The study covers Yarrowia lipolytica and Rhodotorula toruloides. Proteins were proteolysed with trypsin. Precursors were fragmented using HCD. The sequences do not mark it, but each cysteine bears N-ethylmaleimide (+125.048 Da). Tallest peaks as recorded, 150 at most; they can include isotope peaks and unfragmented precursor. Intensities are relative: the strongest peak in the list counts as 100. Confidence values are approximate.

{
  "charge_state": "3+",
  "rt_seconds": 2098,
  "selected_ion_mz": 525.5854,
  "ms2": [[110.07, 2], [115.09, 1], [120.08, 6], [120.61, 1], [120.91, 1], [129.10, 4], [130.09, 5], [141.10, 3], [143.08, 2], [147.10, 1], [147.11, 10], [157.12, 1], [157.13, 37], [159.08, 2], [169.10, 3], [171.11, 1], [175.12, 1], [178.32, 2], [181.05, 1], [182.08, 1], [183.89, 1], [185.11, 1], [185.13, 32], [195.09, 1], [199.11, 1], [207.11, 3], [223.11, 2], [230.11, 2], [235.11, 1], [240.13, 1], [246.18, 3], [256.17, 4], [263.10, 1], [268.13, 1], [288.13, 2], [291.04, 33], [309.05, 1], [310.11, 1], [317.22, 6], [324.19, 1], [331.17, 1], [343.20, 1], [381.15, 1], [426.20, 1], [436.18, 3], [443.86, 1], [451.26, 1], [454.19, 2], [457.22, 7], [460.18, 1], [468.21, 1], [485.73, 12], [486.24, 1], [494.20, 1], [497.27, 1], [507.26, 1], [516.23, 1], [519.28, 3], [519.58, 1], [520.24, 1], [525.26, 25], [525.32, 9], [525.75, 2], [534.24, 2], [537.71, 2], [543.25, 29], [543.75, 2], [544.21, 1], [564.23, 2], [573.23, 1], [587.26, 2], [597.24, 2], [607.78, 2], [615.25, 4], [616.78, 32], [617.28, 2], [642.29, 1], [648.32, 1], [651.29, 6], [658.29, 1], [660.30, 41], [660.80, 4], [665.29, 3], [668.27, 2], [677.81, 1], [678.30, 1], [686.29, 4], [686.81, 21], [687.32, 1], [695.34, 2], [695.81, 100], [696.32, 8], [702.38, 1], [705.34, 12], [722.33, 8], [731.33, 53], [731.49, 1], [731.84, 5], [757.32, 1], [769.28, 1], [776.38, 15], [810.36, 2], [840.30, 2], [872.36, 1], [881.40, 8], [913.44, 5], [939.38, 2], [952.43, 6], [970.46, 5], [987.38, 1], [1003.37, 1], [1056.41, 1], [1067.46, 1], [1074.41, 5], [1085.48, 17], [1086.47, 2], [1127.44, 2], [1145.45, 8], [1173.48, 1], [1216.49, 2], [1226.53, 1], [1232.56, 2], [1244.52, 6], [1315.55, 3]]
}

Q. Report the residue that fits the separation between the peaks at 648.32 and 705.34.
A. Gap 57.02: glycine (G), residue mass 57.02.

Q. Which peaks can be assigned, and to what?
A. 147.11 is y1; 246.18 is y2; 317.22 is y3; 519.28 is y5; 648.32 is y6; 705.34 is y7; 776.38 is y8; 913.44 is y9; 457.22 is y9 2+; 970.46 is y10; 485.73 is y10 2+; 1085.48 is y11; 543.25 is y11 2+; 1232.56 is y12; 616.78 is y12 2+; 660.30 is y13 2+; 695.81 is y14 2+; 731.33 is y15 2+; 185.13 is b2; 256.17 is b3; 343.20 is b4; 665.29 is b14 2+; 129.10 is y1-H2O; 130.09 is y1-NH3; 534.24 is y11-H2O 2+; 607.78 is y12-H2O 2+; 651.29 is y13-H2O 2+; 686.81 is y14-H2O 2+; 722.33 is y15-H2O 2+; 157.13 is a2; 519.58 is parent-H2O 3+; 115.09 is int. AA-CO; 143.08 is int. AA; 159.08 is int. AS; 171.11 is int. AV; 195.09 is int. GH; 207.11 is int. SF-CO; 230.11 is int. AAS; 235.11 is int. SF; 310.11 is int. DGH; 381.15 is int. DGHA; 110.07 is immonium H; 120.08 is immonium F; 543.75 is y11 2+ isotope; 617.28 is y12 2+ isotope; 660.80 is y13 2+ isotope; 696.32 is y14 2+ isotope; 731.84 is y15 2+ isotope

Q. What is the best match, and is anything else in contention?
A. LAASFDGHAGESDAVK
Match confidence: 99%
Also possible: none found

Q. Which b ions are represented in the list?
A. b2, b3, b4 and b14.